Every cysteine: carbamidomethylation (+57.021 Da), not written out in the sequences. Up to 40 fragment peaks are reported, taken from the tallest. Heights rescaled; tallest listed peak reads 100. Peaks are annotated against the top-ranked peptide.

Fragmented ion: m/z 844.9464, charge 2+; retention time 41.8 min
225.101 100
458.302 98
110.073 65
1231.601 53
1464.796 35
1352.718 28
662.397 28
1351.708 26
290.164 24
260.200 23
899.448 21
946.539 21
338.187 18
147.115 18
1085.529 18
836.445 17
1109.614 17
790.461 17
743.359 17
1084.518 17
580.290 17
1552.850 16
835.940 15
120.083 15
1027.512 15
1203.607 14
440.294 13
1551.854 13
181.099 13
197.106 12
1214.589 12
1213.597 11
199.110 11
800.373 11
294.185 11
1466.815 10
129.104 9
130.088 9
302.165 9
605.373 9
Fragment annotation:
- 147.115: y1 +K
- 260.200: y2 +I
- 458.302: y4 +PT
- 605.373: y5 +F
- 662.397: y6 +G
- 790.461: y7 +Q
- 946.539: y9 +GV
- 1109.614: y10 +Y
- 1351.708: y13 +GGQ
- 1464.796: y14 +L
- 225.101: b2 +HS
- 338.187: b3 +L
- 580.290: b6 +GGQ
- 743.359: b7 +Y
- 800.373: b8 +G
- 899.448: b9 +V
- 1027.512: b10 +Q
- 1084.518: b11 +G
- 1231.601: b12 +F
- 129.104: y1-H2O
- 130.088: y1-NH3
- 440.294: y4-H2O
- 1213.597: b12-H2O
- 197.106: a2
- 1203.607: a12
- 835.940: p-H2O 2+
- 836.445: p-NH3 2+
- 181.099: int PT-H2O
- 199.110: int PT
- 110.073: immonium H
- 120.083: immonium F
- 1085.529: b11 isotope
- 1352.718: y13 isotope
Best match: HSLGGQYGVQGFPTIK [very high]
Chemical formula: C77H117N21O22
Monoisotopic mass: 1687.8682 Da
Precursor mass error: +5.9 ppm
Intensity explained: 90%
Bonds covered: 11 of 15
Source protein: Protein disulfide-isomerase A6 (PDIA6, Q15084)
Protein's organism: Homo sapiens
Order not fixed by the main ion series: H1-S2, G4-Q6, P13-T14

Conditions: Sample organism: Homo sapiens. Peptide fragmentation: HCD.